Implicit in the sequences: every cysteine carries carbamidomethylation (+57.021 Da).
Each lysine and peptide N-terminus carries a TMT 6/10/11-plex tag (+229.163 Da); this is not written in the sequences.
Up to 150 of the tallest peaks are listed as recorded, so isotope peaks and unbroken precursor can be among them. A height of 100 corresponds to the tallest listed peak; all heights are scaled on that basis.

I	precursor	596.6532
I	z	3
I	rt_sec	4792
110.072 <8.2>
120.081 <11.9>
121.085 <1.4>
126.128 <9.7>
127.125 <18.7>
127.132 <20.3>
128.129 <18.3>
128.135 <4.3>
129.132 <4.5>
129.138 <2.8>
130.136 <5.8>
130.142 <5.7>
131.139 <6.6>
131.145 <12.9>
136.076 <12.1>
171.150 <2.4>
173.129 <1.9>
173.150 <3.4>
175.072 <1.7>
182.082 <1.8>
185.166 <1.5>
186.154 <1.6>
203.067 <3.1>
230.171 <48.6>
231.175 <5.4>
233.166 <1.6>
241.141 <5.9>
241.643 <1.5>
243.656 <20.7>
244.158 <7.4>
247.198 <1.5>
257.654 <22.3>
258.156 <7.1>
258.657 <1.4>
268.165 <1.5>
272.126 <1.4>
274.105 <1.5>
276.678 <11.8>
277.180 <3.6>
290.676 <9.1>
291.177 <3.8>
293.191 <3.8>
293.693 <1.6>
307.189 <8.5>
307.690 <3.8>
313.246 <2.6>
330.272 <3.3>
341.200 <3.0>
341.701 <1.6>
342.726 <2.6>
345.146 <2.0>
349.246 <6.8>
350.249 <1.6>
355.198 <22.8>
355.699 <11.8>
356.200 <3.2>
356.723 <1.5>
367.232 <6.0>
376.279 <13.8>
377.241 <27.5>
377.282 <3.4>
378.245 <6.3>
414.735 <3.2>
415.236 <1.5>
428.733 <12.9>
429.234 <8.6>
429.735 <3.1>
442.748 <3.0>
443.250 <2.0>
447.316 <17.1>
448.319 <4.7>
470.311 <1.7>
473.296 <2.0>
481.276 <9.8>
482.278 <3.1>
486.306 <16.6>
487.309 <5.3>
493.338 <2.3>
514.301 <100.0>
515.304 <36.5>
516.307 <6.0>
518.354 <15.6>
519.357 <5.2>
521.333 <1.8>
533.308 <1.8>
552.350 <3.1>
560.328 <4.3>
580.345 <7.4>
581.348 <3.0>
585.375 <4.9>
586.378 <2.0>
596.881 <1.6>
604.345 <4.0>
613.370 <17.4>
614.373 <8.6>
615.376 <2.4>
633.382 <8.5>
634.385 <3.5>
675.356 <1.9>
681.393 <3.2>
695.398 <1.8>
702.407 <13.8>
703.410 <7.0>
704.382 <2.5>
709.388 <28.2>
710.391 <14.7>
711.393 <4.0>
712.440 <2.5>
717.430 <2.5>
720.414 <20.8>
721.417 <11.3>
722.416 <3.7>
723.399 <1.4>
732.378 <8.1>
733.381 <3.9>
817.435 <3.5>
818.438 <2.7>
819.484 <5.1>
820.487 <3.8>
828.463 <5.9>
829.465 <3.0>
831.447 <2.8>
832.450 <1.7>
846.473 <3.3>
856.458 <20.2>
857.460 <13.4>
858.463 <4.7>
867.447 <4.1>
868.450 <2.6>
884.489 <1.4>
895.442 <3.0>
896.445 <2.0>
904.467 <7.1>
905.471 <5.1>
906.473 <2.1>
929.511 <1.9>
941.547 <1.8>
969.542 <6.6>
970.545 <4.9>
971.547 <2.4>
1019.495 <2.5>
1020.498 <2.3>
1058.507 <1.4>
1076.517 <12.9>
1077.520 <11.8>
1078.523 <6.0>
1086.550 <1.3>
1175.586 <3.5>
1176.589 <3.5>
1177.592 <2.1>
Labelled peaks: 182.082 y1, 345.146 y2, 702.407 y3, 817.435 y4, 904.467 y5, 1019.495 y6, 1076.517 y7, 1175.586 y8, 377.241 b1, 514.301 b2, 257.654 b2++, 613.370 b3, 307.189 b3++, 712.440 b4, 356.723 b4++, 884.489 b6, 442.748 b6++, 1086.550 b8, 1058.507 y7-H2O, 349.246 a1, 486.306 a2, 585.375 a3, 175.072 int DS-CO, 203.067 int DS, 272.126 int VGD, 473.296 int DK, 493.338 int KY-CO, 521.333 int KY, 560.328 int SDK, 675.356 int DSDK, 110.072 H immonium, 120.081 F immonium, 136.076 Y immonium, 230.171 tag ion, 126.128 reporter, 127.125 reporter, 127.132 reporter, 128.129 reporter, 128.135 reporter, 129.132 reporter, 129.138 reporter, 130.136 reporter, 130.142 reporter, 131.139 reporter, 131.145 reporter, 121.085 F immonium isotope, 231.175 tag ion isotope, 258.156 b2++ isotope, 258.657 b2++ 2nd isotope, 307.690 b3++ isotope, 350.249 a1 isotope, 378.245 b1 isotope, 443.250 b6++ isotope, 487.309 a2 isotope, 515.304 b2 isotope, 516.307 b2 2nd isotope, 586.378 a3 isotope, 614.373 b3 isotope, 615.376 b3 2nd isotope, 703.410 y3 isotope, 818.438 y4 isotope, 905.471 y5 isotope, 906.473 y5 2nd isotope, 1020.498 y6 isotope, 1077.520 y7 isotope, 1078.523 y7 2nd isotope, 1176.589 y8 isotope, 1177.592 y8 2nd isotope
Candidates, best first: {"FHVVGDSDKYY": "confident, 99%"}
Calculated mass: 1786.9296 Da
Explained intensity: 56%
Bond coverage: 10 of 10
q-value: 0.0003
From protein: Uncharacterized protein (Dhaf_0245, B8G0P4)
Location: 46-56
Taxon: Desulfitobacterium hafniense

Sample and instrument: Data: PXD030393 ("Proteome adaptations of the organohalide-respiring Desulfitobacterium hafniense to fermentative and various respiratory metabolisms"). Sample source (organism): Desulfitobacterium hafniense DCB-2. Experimental condition: strain: DCB-2; material: cells; extract: OFF-Gel peptide fraction; fraction: 05. The proteins underwent trypsin digestion. Peptides were fragmented with HCD and the spectra were recorded on Orbitrap Fusion Lumos.